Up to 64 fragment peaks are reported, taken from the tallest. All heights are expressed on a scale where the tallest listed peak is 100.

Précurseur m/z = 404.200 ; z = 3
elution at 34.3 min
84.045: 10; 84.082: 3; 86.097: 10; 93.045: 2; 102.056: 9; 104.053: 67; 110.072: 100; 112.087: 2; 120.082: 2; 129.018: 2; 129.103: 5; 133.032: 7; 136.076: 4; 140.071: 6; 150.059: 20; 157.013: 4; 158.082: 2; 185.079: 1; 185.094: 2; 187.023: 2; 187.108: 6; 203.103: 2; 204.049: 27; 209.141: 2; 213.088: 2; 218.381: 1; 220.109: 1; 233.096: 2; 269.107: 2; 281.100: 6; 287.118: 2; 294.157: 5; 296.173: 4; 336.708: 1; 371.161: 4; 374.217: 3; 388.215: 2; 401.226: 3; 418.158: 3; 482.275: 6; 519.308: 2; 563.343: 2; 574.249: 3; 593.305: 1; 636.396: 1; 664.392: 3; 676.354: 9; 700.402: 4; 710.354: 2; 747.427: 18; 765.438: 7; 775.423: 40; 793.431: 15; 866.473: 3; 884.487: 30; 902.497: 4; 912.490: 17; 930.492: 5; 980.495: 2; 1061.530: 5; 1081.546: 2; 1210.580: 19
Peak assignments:
| m/z | ion |
|---|---|
| 84.05 | immonium E-H2O |
| 86.10 | immonium L/I |
| 102.06 | a1 |
| 104.05 | immonium M |
| 110.07 | immonium H |
| 112.09 | immonium R-NH3 |
| 150.06 | y1 |
| 203.10 | a2 |
| 213.09 | b2-H2O |
| 269.11 | internal HM |
| 281.10 | y2 |
| 294.16 | internal HGV |
| 388.22 | b7-H2O^2+ |
| 418.16 | y3 |
| 482.28 | b4-H2O |
| 574.25 | y5 |
| 676.35 | b6-H2O |
| 765.44 | a7 |
| 775.42 | b7-H2O |
| 793.43 | b7 |
| 902.50 | a8 |
| 912.49 | b8-H2O |
| 930.49 | b8 |
| 980.50 | y8 |
| 1061.53 | b9 |
| 1081.55 | y9 |
| 1210.58 | precursor |
Call: ETIRHGVHMM
Match confidence: very high, 99%
Elemental formula: C50H83N17O14S2
Monoisotopic mass: 1209.5747 Da
Matched intensity: 70%
Cleavages seen: 6 of 9
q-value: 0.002
Protein match: Probable ATP-dependent RNA helicase DDX41 (DDX41, Q9UJV9)
Taxon: Homo sapiens
Measured neutral mass: 1209.578 Da
Residues the ladder does not order: I3-H5, G6-V7

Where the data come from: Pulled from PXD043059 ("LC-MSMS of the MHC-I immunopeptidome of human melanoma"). Sample: Homo sapiens. Experimental condition: extract: MHC class I immunoprecipitated peptides. Enzyme: none (no digestion step). Data acquired on orbitrap.